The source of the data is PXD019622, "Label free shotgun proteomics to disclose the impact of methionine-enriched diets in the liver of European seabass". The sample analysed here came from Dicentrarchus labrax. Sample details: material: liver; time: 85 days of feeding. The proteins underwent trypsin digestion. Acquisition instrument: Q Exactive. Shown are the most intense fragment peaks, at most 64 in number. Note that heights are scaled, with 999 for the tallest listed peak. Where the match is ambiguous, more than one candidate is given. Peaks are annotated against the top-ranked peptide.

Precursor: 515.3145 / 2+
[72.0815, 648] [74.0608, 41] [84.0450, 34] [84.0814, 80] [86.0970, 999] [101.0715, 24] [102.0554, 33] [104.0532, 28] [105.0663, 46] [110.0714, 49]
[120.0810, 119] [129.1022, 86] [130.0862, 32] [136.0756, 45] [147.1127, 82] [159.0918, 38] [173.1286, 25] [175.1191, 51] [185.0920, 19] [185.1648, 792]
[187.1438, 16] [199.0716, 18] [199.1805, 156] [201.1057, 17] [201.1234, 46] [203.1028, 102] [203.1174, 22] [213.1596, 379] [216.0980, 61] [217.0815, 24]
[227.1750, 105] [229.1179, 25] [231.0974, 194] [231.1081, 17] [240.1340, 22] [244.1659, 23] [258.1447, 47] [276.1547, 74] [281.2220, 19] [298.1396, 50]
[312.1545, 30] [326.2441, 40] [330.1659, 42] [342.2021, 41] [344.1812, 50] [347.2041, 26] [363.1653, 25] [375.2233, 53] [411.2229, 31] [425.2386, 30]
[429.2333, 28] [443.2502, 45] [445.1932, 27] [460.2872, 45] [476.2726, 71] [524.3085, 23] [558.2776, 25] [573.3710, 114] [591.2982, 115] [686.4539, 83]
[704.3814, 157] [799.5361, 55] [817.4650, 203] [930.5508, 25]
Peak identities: 72.08: immonium V, 74.06: immonium T, 84.05: immonium E-H2O, 84.08: immonium K-NH3, 86.10: immonium L/I, 102.06: immonium E, 129.10: y1-H2O, 130.09: y1-NH3, 147.11: y1, 173.13: int TV-CO, 185.16: a2, 199.07: int DT-H2O, 199.18: int LL-CO, 201.12: int TV, 213.16: b2, 217.08: int DT, 227.18: int LL, 229.12: int LD, 258.14: y2-H2O, 276.15: y2, 312.15: int LDT-H2O, 326.24: b3, 330.17: int LDT, 342.20: int LLD, 344.18: y6-NH3++, 375.22: y3, 429.23: int LDTV, 443.25: int LLDT, 445.19: int DTVE, 476.27: y4, 591.30: y5, 704.38: y6, 817.47: y7, 930.55: y8
Top candidate: VLLLDTVEK
Chance of being right: 99%
Mods: none
Molecular formula: C47H84N10O15
Theoretical neutral mass: 1028.6118 Da
Bonds covered: 8 of 8
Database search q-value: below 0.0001
Source protein: Spectrin beta chain (sptbn2, A0A8C4DBY1)
Order not shown by the fragments: none